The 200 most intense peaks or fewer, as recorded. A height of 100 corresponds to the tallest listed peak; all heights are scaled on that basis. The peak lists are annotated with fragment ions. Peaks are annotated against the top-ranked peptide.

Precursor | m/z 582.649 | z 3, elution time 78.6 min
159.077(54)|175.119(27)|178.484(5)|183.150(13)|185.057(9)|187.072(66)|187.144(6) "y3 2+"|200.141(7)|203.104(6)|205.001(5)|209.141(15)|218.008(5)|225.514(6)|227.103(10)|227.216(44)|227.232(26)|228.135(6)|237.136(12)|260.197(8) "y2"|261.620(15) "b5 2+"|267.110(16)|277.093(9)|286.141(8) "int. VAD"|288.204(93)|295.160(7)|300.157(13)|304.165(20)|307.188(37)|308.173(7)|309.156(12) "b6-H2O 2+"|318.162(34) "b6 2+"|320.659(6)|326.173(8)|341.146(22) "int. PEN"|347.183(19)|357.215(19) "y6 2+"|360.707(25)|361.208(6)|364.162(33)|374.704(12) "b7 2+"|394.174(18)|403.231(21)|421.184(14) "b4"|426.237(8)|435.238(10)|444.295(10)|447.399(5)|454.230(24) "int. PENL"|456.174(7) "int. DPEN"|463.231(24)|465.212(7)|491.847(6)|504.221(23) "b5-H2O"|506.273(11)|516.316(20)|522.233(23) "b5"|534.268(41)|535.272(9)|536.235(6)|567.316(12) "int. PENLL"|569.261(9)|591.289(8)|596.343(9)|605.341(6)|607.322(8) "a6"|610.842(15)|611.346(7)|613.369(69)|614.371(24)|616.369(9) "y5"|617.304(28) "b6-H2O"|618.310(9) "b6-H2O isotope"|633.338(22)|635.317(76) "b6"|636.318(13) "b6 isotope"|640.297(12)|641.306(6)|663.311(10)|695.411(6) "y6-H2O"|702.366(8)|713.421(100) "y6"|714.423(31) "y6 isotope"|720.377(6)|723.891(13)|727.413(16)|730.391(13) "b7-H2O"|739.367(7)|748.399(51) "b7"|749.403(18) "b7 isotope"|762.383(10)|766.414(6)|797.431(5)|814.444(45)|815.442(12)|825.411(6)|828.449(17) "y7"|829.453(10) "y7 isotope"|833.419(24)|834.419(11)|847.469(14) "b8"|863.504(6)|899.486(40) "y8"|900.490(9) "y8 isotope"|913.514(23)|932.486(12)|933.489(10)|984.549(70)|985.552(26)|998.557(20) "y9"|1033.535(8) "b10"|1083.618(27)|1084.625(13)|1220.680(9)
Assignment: PGEHTLIVADPENLLK
Probability: 90%
Elemental formula: C78H128N20O25
Calculated mass: 1744.9359 Da
Explained intensity: 34%
Bonds covered: 10 of 15
Protein: Dolichyl-diphosphooligosaccharide--protein glycosyltransferase 48 kDa subunit (ddost, Q6NYS8)
Protein positions: 152-167
Taxon: Danio rerio
Neutral mass: 1744.925 Da
Stretches of unproven order: P1-H4, E12-N13, L15-K16

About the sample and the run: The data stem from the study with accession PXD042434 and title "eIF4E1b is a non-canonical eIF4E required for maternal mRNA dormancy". Taxonomy: Danio rerio. The protein sample was treated with trypsin for digestion. The spectra were recorded with HCD fragmentation.